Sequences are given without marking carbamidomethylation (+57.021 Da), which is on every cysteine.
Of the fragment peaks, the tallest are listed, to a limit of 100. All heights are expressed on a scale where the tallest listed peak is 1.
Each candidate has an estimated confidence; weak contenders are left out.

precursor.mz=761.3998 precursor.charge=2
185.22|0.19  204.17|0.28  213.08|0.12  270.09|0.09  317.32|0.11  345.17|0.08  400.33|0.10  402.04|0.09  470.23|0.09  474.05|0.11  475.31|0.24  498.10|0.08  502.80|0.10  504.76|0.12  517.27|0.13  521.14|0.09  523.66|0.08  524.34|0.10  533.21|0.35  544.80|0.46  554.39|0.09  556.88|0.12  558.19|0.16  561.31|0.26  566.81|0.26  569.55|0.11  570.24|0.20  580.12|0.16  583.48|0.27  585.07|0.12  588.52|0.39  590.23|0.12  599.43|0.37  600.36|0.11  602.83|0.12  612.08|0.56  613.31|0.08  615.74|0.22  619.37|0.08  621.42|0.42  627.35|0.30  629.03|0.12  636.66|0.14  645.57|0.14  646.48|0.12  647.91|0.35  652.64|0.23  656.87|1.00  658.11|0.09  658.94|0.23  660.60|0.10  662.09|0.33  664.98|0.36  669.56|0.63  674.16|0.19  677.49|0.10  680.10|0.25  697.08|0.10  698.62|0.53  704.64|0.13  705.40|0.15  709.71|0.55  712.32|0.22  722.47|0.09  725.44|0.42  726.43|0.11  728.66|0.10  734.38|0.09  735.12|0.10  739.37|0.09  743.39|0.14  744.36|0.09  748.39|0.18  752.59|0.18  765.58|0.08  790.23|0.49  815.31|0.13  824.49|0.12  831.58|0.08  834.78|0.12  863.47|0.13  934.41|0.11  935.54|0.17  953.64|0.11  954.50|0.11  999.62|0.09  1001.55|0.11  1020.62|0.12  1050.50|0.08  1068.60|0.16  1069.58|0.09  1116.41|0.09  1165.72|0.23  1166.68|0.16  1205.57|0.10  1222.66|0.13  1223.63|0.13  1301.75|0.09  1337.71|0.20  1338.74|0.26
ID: IADGPDEVHLGTIGK
How sure: very high
Modifications: none
Molecular formula: C66H108N18O23
Calculated monoisotopic mass: 1520.7835 Da
Precursor mass error: +1.0 ppm
Explained intensity: 26%
Neutral mass: 1520.785 Da
Order not shown by the fragments: I1-A2, G11-T12, G14-K15
What each peak is: 185.22 (b2) | 204.17 (y2) | 317.32 (y3) | 400.33 (y4-H2O) | 475.31 (y5) | 583.48 (y11++) | 588.52 (y6) | 612.08 (y12++) | 669.56 (y13++) | 725.44 (y7) | 726.43 (y7 M+1) | 752.59 (p-H2O++) | 824.49 (y8) | 934.41 (b9) | 953.64 (y9) | 1068.60 (y10) | 1069.58 (y10 M+1) | 1165.72 (y11) | 1166.68 (y11 M+1) | 1205.57 (b12) | 1222.66 (y12) | 1337.71 (y13)

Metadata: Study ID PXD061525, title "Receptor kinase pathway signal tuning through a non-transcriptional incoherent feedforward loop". Species: Arabidopsis thaliana. The sample: treatment: CLE45 peptide; material: roots; dose: 20 nM; time: 3 h treatment; extract: anti-GFP immunoprecipitate, gel lane 15-250 kDa. Protease for the digest: trypsin. Analysis was carried out on Orbitrap Fusion. Fragment masses are of low resolution, good to about 0.5 m/z.